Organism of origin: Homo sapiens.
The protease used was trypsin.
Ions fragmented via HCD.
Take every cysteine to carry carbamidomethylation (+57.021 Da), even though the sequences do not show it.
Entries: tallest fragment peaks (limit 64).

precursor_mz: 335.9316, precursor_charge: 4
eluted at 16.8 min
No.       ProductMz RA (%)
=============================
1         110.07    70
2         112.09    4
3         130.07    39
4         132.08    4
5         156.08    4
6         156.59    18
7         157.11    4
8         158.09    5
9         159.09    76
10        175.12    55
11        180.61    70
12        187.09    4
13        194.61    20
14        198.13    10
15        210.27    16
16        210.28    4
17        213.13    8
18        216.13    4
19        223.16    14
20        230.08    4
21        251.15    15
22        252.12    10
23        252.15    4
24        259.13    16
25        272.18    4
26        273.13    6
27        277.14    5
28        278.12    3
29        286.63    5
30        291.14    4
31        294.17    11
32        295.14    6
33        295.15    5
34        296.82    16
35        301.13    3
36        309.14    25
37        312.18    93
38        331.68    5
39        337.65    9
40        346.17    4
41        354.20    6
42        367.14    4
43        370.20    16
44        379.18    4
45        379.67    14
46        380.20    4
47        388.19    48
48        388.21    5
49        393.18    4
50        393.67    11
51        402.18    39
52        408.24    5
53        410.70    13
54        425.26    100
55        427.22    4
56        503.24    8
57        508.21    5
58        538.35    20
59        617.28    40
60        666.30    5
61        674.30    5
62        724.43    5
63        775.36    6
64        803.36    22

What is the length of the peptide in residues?
10 residues long.

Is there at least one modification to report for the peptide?
No, none to report.

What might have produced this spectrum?
  HLHDNWILHR (prob. 99%)

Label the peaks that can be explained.
mz,ion
110.07,immonium H
112.09,immonium R-NH3
156.59,y2++
157.11,y1-H2O+
158.09,y1-NH3+
159.09,immonium W
175.12,y1+
194.61,b3++
213.13,y3++
223.16,a2+
230.08,DN internal
251.15,b2+
252.12,b4++
273.13,NW-CO internal
294.17,y2-H2O+
295.15,y2-NH3+
301.13,NW internal
309.14,b5++
312.18,y2+
331.68,parent-NH3++++
354.20,y5-NH3++
367.14,HDN internal
370.20,b3-H2O+
388.21,b3+
393.18,b6-H2O++
393.67,b6-NH3++
402.18,b6++
408.24,y3-NH3+
425.26,y3+
503.24,b4+
538.35,y4+
617.28,b5+
724.43,y5+
775.36,a6+
803.36,b6+